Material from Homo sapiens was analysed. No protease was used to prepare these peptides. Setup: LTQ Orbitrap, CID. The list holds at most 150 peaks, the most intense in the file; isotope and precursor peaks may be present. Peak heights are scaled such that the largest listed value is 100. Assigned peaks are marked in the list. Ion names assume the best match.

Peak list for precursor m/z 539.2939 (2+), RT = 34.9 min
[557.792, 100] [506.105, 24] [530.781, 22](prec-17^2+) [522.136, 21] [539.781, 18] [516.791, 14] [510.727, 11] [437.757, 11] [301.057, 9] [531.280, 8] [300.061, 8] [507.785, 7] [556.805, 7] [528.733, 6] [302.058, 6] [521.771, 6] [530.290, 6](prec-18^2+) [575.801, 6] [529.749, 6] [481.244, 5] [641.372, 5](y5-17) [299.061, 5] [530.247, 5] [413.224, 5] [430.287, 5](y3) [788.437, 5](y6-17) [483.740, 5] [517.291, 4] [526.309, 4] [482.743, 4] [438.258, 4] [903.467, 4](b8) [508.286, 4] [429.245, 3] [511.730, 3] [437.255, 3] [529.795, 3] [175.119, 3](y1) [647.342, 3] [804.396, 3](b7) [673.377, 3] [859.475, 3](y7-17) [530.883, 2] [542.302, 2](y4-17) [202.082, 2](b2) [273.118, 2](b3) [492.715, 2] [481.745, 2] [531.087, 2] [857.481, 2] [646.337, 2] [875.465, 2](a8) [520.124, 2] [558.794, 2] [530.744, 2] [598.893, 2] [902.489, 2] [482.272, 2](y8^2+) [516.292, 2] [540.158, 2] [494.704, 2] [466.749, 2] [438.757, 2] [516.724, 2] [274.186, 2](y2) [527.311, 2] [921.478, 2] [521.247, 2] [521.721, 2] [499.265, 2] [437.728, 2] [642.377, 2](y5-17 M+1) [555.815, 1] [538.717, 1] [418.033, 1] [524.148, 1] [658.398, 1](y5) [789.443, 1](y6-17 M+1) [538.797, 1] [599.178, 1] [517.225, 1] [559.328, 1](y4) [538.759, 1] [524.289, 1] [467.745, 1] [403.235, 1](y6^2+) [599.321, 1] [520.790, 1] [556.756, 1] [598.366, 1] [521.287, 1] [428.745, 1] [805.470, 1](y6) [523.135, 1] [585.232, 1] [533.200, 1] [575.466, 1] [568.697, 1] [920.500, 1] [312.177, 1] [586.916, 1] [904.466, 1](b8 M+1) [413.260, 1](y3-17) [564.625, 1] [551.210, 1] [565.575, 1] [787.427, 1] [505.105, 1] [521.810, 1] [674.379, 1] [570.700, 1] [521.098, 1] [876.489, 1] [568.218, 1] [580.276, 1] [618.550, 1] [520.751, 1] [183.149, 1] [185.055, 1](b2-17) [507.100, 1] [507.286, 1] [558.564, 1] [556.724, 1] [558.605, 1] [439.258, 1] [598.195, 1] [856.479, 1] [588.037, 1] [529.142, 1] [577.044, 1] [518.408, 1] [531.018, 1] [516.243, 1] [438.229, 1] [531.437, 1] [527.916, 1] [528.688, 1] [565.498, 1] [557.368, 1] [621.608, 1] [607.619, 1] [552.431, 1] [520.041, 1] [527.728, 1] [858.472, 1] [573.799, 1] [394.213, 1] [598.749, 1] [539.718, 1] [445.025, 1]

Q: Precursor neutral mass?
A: Multiplying (m/z − 1.00728) by 2 gives a neutral mass of 1076.573 Da.

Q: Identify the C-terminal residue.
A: Residue: arginine (R).

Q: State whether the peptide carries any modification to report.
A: No, none to report.

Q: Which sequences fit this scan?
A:
1) NSAFVERVR, probability 99%

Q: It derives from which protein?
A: Heat shock protein HSP 90-beta (HSP90AB1, P08238), residues 496 to 504 (other genes whose proteins hold it: 1).

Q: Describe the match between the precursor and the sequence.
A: By calculation the m/z is 539.2936, which means an error of +0.5 ppm.